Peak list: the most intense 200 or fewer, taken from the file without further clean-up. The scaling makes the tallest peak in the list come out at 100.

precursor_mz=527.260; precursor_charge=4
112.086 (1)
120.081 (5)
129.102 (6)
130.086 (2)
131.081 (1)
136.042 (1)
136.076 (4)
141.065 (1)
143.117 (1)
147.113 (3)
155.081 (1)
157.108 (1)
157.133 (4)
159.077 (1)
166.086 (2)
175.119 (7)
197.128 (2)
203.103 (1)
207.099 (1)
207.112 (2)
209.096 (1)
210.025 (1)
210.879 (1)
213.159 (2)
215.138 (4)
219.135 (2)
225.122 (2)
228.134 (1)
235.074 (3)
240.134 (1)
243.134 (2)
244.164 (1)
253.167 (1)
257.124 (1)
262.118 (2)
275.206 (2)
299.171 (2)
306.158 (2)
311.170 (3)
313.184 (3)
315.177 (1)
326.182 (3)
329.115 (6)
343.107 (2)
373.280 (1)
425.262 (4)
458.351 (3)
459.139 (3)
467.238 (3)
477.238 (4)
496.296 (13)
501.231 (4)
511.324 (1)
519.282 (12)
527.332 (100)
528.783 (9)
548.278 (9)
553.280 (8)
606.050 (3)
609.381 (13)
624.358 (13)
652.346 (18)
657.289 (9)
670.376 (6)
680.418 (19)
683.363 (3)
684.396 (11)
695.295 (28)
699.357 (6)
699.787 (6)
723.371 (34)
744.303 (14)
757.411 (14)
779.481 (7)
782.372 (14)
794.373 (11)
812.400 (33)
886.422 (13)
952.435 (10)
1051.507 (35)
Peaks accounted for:
112.086 → imm. R-NH3
131.081 → a2
141.065 → b2-H2O
157.108 → y1-H2O
159.077 → b2
175.119 → y1
240.134 → y4-NH3++
425.262 → y3
496.296 → y4
519.282 → y9++
609.381 → y5
680.418 → y6
683.363 → y12++
779.481 → y7
Rank 1: ASGSAHDDKEAEEVALALHR
P(correct): 90%
PTMs: none | Calculated monoisotopic mass: 2105.0138 Da | Intensity explained: 14% | Cleavages seen: 9 of 19 | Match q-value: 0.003 | Source protein: Calcium uniporter protein C-terminal domain-containing protein (CHLRE_17g729200v5, A0A2K3CQU7) | Taxon: Chlamydomonas reinhardtii | Neutral mass: 2105.011 Da | Order not shown by the fragments: A1-S2, G3-D8, K9-A11, L18-H19

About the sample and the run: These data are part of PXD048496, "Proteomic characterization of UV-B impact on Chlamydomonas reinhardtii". Sampled organism(s): Chlamydomonas reinhardtii. The sample: material: cells, membrane-enriched pellet; treatment: UV-B; time: 16 h; medium: High Salt Medium. Protein cleavage by trypsin. Recorded on Q Exactive HF.